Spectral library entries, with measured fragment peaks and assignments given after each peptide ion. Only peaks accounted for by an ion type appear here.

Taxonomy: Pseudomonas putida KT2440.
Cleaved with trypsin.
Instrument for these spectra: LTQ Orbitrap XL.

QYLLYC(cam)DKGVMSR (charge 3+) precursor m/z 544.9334
136.076	86	Imm-Y
175.119	29	y_1
264.135	7	a_2
476.718	44	y_8++
538.928	58	parent-H2O+++
549.283	75	y_5
558.251	100	y_9++
614.794	59	y_10++
671.337	16	y_11++
792.408	15	y_7
Estimated confidence: 99%

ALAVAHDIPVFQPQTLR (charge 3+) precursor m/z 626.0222
157.133	10	a_2
169.134	4	internal PV-CO
175.118	9	y_1
185.128	4	b_2
197.128	2	internal PV
226.118	6	internal QP
276.134	8	internal FQ
307.684	17	y_5++
389.251	2	y_3
444.753	2	b_9++
517.306	3	y_4
614.361	100	y_5
678.357	17	b_7
725.397	4	y_6-NH3
742.423	10	y_6
791.438	43	b_8
889.489	21	y_7
987.562	25	b_10
Estimated confidence: 99%

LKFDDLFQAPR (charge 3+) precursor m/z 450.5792
120.081	100	Imm-F
175.119	43	y_1
255.145	5	y_2-NH3
272.172	13	y_2
343.207	28	y_3
454.239	8	y_4-NH3
471.268	47	y_4
618.339	11	y_5
619.314	11	b_5
732.392	3	b_6
Estimated confidence: 99%